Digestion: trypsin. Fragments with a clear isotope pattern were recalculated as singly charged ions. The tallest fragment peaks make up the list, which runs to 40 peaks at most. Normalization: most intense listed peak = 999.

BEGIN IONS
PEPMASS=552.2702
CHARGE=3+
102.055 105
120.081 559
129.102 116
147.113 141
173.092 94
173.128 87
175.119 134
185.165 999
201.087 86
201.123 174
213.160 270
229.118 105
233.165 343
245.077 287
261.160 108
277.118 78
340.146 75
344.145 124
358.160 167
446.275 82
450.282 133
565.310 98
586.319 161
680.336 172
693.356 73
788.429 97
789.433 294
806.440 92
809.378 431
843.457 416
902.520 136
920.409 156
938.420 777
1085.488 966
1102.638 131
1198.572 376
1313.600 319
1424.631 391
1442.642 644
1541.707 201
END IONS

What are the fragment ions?
Imm-E (102.055), Imm-F (120.081), y1 (175.119), a2 (185.165), int(VE-CO) (201.123), b2 (213.160), int(VE) (229.118), int(LF-CO) (233.165), int(ED) (245.077), int(LF) (261.160), int(FE) (277.118), int(VED) (344.145), int(EDL) (358.160), y3 (450.282), y4 (565.310), y5 (680.336), y6 (809.378), y7-H2O (920.409), y7 (938.420), y8 (1085.488), y9 (1198.572), y10 (1313.600), y11-H2O (1424.631), y11 (1442.642), y12 (1541.707)

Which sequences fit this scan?
- LVEDLFEEDDKFR - 99%

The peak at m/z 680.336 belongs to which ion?
m/z 680.336 is due to y5, that is, the last 5 residues (DDKFR), charge 1+.

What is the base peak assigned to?
The peak at m/z 185.165 belongs to a2, i.e. the first 2 residues (LV), charge 1+, minus CO.

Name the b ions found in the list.
b2.

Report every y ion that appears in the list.
y1, y3, y4, y5, y6, y7, y8, y9, y10, y11 and y12.